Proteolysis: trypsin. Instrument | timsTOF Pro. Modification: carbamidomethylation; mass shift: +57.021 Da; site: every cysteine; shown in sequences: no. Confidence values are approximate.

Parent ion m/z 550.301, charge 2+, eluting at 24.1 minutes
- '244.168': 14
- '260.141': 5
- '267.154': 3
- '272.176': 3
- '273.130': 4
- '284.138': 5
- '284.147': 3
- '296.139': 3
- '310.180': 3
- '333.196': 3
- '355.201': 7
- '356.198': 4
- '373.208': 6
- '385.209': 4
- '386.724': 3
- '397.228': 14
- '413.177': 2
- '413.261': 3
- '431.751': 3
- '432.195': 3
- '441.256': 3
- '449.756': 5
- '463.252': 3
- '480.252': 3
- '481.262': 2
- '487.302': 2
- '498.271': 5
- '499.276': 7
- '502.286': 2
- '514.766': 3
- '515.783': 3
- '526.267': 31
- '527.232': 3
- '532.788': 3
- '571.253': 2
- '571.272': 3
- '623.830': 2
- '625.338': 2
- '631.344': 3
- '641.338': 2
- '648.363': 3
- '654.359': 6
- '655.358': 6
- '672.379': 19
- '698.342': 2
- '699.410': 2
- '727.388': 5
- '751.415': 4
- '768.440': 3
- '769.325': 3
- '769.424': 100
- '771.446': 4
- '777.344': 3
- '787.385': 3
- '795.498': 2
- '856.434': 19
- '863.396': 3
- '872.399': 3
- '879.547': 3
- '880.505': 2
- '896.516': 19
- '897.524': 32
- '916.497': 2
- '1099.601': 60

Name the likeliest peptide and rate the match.
AMKPWIQ[+0.9840]PK, probability 0.98

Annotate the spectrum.
y6 = 769.424, precursor = 1099.601, y7 = 897.524, int. PWIQ[+0.9840] = 526.267, b7 = 856.434, y5 = 672.379, y2 = 244.168, b6-18^2 = 355.201, y3 = 373.208, int. MK = 260.141, b6 = 727.388, int. PW = 284.138, y6^2 = 385.209, y7-17 = 880.505

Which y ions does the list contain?
y2, y3, y5, y6 and y7.

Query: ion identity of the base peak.
At m/z 769.424 the ion is y6, which denotes the last 6 residues (PWIQPK), charge 1+.

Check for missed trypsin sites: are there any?
No site was missed.

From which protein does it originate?
Alpha-S2-casein (CSN1S2, P02663, Bos taurus), residues 204 to 212.